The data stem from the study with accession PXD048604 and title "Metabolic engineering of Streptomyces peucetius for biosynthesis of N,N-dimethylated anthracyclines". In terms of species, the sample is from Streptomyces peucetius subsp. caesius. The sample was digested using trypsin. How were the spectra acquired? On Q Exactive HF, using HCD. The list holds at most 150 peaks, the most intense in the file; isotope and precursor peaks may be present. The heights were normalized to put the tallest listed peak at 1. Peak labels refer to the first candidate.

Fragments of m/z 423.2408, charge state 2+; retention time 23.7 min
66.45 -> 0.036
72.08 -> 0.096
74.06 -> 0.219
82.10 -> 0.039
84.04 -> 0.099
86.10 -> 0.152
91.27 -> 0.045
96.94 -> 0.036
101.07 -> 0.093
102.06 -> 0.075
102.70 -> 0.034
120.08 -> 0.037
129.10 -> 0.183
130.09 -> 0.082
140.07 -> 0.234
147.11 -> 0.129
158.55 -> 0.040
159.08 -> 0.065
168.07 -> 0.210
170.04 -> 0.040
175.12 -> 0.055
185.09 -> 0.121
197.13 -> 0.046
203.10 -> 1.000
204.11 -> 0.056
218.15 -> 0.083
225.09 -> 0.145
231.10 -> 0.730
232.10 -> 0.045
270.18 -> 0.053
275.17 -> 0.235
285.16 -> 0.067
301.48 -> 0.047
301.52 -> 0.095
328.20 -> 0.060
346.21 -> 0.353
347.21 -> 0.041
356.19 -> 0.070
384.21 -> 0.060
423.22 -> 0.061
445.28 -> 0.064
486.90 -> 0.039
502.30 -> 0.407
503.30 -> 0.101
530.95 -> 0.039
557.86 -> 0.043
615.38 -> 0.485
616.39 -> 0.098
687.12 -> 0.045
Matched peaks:
mz,ion
147.11,y(1)
218.15,y(2)
275.17,y(3)
346.21,y(4)
445.28,y(5)
502.30,y(6)
615.38,y(7)
231.10,b(2)
129.10,y(1)-H2O
130.09,y(1)-NH3
328.20,y(4)-H2O
74.06,a(1)
203.10,a(2)
270.18,internal LGV
285.16,internal GVAG
72.08,V immonium
84.04,E-H2O immonium
86.10,L/I immonium
102.06,E immonium
204.11,a(2) isotope
232.10,b(2) isotope
347.21,y(4) isotope
503.30,y(6) isotope
616.39,y(7) isotope
First choice: TELGVAGAK, high, 99%
Chemical formula: C36H64N10O13
Calculated mass: 844.4654 Da
Error: +1.9 ppm
Matched intensity: 73%
Bond coverage: 7 of 8
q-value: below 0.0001
Species: Streptomyces peucetius